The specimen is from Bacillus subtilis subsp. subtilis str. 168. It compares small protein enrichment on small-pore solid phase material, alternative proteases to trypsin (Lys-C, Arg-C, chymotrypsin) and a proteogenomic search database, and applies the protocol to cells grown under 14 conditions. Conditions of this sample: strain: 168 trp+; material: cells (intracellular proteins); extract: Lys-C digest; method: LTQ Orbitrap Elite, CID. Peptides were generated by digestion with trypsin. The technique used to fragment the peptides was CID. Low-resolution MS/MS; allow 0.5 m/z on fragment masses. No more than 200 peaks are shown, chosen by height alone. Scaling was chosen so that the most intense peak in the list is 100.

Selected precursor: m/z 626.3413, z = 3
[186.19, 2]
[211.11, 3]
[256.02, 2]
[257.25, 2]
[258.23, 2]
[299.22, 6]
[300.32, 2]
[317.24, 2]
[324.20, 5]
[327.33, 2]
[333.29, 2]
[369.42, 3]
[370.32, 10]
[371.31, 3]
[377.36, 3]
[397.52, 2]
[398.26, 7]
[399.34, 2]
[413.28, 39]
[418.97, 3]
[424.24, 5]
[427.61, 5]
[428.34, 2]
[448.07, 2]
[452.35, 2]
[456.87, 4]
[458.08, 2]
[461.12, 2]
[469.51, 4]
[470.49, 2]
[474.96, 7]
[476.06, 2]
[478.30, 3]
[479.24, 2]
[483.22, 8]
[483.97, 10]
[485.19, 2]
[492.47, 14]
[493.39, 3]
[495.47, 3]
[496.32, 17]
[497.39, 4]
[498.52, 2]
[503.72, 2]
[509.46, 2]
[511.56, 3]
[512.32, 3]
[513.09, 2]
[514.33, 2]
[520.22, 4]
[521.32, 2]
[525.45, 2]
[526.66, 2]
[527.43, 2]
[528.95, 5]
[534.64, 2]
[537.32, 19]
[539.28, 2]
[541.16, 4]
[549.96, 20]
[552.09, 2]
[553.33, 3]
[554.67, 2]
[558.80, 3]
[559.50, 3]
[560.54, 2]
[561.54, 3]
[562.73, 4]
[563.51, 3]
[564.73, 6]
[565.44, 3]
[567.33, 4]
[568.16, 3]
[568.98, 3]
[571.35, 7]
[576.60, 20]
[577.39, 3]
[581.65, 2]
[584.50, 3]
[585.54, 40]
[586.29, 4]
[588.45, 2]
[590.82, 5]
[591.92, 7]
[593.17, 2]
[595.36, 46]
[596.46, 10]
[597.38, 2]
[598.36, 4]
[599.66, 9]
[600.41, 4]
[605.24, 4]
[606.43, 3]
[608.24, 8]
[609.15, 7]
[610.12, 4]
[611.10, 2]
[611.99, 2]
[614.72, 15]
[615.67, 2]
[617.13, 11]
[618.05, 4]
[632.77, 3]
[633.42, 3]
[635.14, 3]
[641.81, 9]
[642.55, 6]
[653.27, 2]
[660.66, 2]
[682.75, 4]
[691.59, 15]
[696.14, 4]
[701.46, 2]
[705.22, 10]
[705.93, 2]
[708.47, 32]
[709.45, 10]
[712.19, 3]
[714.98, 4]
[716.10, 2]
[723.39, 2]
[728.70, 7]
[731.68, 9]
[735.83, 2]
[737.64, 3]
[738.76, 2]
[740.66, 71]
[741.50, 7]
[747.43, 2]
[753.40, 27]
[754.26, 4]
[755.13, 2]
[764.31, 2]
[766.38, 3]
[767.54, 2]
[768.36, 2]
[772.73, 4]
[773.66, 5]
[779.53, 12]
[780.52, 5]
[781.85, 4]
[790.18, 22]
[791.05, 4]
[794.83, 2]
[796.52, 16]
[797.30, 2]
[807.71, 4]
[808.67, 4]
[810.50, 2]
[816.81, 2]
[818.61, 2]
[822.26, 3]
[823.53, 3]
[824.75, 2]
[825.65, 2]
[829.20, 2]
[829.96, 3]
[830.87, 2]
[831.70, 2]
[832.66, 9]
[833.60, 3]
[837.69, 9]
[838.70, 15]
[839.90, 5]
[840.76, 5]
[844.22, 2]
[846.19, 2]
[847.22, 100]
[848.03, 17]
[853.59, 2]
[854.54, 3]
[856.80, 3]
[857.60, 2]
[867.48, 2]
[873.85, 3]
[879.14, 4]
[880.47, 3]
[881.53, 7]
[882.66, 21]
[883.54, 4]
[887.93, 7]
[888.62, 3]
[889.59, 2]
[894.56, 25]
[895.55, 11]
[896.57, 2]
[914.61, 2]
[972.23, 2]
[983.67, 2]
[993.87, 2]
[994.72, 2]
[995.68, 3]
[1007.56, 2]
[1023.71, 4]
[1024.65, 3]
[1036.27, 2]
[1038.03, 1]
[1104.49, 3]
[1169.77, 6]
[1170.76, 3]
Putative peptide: LANVARQTEDAIVYSVK, probability 0.99
Modifications: none | Elemental formula: C82H137N23O27 | Matched intensity: 46% | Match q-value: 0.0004 | Precursor neutral mass: 1876.002 Da | Stretches of unproven order: R6-Q7, S15-K17
Annotated peaks: 847.22 (y15²⁺); 740.66 (y13²⁺); 595.36 (y5); 585.54 (b11²⁺); 708.47 (y6); 753.40 (b7); 894.56 (y8); 790.18 (y14²⁺); 882.66 (y16²⁺); 549.96 (b10²⁺); 496.32 (y4); 691.59 (b13²⁺); 492.47 (b9²⁺); 779.53 (y7); 895.55 (y8+i); 596.46 (y5+i); 370.32 (a4); 705.22 (y12²⁺); 709.45 (y6+i); 641.81 (b12²⁺); 483.22 (b9-H2O²⁺); 398.26 (b4); 299.22 (b3); 780.52 (y7+i); 497.39 (y4+i); 754.26 (b7+i); 854.54 (b8); 333.29 (y3); 399.34 (b4+i)